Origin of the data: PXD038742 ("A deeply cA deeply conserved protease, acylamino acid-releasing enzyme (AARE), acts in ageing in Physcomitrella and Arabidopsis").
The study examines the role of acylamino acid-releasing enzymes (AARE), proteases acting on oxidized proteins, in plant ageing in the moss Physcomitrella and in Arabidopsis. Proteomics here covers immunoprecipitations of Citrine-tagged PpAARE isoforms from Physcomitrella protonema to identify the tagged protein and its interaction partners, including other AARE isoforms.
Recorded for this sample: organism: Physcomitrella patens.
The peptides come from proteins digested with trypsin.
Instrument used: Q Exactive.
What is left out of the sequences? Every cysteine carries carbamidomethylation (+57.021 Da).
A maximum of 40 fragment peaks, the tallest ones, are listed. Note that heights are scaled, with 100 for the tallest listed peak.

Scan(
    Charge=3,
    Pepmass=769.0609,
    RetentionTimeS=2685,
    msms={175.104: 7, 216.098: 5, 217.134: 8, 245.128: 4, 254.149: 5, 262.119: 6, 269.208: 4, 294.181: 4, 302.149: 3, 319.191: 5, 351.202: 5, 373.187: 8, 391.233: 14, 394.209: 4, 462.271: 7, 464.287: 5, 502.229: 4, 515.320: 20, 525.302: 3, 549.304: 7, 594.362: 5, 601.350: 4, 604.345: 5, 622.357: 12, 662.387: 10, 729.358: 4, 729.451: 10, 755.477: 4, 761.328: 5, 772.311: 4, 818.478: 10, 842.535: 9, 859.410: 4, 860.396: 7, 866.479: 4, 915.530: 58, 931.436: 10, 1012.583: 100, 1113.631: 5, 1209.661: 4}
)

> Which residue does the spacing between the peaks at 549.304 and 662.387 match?
Here the gap is 113.083, a match for leucine or isoleucine (L/I) with its residue mass of 113.084.

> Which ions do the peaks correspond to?
y2 294.181 | y3 391.233 | y4 462.271 | y5 549.304 | y6 662.387 | y8 818.478 | y9 915.530 | y10 1012.583 | y11 1113.631 | b7 761.328 | b8 860.396 | b9 931.436 | y12-H2O 1209.661 | internal NT 216.098 | internal PF-CO 217.134 | internal PF 245.128 | internal PGV 254.149 | internal FN 262.119 | internal GPF 302.149 | internal PPGV 351.202 | internal PFQ 373.187 | internal PPGVL 464.287 | internal PFQE 502.229 | internal PGVLSA 525.302

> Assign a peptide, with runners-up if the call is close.
* MAGPFQEVAFNTPPGVLSAPFK [99%]

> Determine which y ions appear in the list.
y2, y3, y4, y5, y6, y8, y9, y10 and y11.

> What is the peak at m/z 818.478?
What appears at m/z 818.478 is y8, namely the last 8 residues (GVLSAPFK), charge 1+.

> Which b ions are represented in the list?
b7, b8 and b9.

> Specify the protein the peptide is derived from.
Peptidyl-prolyl cis-trans isomerase (LOC112277653, A9TF41, Physcomitrium patens), residues 108 to 129.